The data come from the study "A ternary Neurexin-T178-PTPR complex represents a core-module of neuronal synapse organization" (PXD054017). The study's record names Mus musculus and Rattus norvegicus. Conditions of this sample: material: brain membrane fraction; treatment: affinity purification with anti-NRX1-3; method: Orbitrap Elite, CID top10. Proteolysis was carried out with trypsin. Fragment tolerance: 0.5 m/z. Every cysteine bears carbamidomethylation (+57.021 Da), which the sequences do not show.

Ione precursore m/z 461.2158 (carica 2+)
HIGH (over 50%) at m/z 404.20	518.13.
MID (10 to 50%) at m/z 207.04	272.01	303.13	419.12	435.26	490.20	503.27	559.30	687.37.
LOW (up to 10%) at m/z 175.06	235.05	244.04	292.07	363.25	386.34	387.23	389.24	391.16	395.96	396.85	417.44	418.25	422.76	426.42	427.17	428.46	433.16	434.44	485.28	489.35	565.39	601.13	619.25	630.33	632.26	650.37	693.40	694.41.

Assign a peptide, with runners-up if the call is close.
(-17.03)-QCFVTQR (confidence 0.99)

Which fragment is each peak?
175.06 → y1 +R
303.13 → y2 +Q
404.20 → y3 +T
503.27 → y4 +V
650.37 → y5 +F
272.01 → b2 +(-17.03)-QC
419.12 → b3 +F
518.13 → b4 +V
619.25 → b5 +T
387.23 → y3-17
485.28 → y4-18
632.26 → y5-18
601.13 → b5-18
244.04 → a2
391.16 → a3
490.20 → a4

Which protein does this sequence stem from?
Leucine-rich repeat transmembrane neuronal protein 1 (Lrrtm1, Q8K377, Mus musculus), residues 462 to 468 (not unique: other genes encoding it, 1).

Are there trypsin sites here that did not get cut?
No, none.